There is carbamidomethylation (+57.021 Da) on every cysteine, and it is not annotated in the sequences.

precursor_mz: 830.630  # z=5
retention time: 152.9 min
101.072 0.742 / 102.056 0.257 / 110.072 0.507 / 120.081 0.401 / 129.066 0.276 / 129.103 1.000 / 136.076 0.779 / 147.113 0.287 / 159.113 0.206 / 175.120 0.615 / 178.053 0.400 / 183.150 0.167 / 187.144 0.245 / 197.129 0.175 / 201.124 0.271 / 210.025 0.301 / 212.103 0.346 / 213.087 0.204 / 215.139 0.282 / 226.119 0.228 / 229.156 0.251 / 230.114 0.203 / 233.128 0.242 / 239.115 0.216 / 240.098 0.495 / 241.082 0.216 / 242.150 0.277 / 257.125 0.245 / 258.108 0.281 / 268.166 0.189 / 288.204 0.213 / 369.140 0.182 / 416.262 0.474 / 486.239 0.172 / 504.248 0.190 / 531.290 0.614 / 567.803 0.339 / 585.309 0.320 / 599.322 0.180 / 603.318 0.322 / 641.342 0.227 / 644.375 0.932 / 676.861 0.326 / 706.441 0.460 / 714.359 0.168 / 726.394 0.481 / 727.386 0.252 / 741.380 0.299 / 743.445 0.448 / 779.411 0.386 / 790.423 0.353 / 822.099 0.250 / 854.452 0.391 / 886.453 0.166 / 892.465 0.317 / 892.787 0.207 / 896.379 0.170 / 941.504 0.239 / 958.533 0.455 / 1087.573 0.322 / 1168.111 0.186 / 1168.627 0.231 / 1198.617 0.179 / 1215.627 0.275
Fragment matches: 175.120 (y1+ +R); 288.204 (y2+ +L); 416.262 (y3+ +Q); 531.290 (y4+ +D); 644.375 (y5+ +L); 743.445 (y6+ +V); 958.533 (y8+ +QS); 1087.573 (y9+ +E); 1215.627 (y10+ +Q); 779.411 (y13++ +TLQ); 567.803 (b10++); 641.342 (b11++ +F); 676.861 (b12++ +A); 726.394 (b13++ +V); 790.423 (b14++ +Q); 854.452 (b15++ +Q); 741.380 (b19+++); 1168.111 (b20++ +L); 941.504 (y8-NH3+); 1198.617 (y10-NH3+); 599.322 (y10-H2O++); 187.144 (int. TL-CO); 197.129 (int. TL-H2O); 215.139 (int. TL); 230.114 (int. EQ-CO); 240.098 (int. EQ-H2O); 242.150 (int. LQ); 257.125 (int. QQ); 258.108 (int. EQ); 101.072 (imm. Q); 102.056 (imm. E); 110.072 (imm. H); 120.081 (imm. F)
Putative peptide: RLQAEEKAHAFAVQQKEQELQQ[Deamidated]TLQQEQSVLDQLR [very low] / RLQAEEKAHAFAVQQKEQELQ[Deamidated]QTLQQEQSVLDQLR [very low] / RLQAEEKAHAFAVQQKEQELQQTLQ[Deamidated]QEQSVLDQLR [very low] / RLQAEEKAHAFAVQQKEQELQQTLQQEQSVLDQLR as its M+1 isotope [very low]
Taxon: Homo sapiens

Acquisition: Material from Homo sapiens was analysed. Conditions of this sample: material: peripheral blood mononuclear cells; treatment: untreated control; extract: nuclear proteins; method: Q Exactive LC-MS/MS. Protease used: trypsin. Fragmentation technique: HCD.